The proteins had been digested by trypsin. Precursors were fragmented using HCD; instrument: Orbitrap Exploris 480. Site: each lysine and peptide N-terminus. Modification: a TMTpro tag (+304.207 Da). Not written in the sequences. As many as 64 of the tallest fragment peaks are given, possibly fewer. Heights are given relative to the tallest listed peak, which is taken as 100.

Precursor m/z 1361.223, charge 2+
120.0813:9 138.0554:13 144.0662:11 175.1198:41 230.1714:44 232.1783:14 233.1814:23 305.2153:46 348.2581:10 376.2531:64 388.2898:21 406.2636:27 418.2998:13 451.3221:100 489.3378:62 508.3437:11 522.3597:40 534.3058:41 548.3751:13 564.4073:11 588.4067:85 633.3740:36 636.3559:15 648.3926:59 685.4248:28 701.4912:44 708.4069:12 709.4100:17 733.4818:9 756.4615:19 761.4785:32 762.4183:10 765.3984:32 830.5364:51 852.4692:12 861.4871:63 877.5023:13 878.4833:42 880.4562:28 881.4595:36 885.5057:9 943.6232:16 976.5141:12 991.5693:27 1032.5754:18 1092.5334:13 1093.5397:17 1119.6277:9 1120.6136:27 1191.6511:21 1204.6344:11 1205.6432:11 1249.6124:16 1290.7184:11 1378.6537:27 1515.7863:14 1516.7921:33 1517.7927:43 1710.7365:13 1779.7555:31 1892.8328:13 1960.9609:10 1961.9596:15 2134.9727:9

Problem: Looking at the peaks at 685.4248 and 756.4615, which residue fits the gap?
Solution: gap=71.0367; residue=alanine (A); residue mass=71.0371

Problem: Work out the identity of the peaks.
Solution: 120.08 (immonium F); 305.22 (cleaved tag); 406.26 (b1); 451.32 (y1); 522.36 (y2); 636.36 (b3); 685.42 (y3); 756.46 (y4); 877.50 (b5); 885.51 (y5); 1032.58 (y6); 1119.63 (b7); 1204.63 (y8); 1205.64 (y8 M+1)

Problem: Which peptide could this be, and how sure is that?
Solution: TTEQLIEAVNNGDFEAYAK
Reliability: very strong, 99%
Competing matches: -

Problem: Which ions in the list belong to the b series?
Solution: b1, b3, b5 and b7.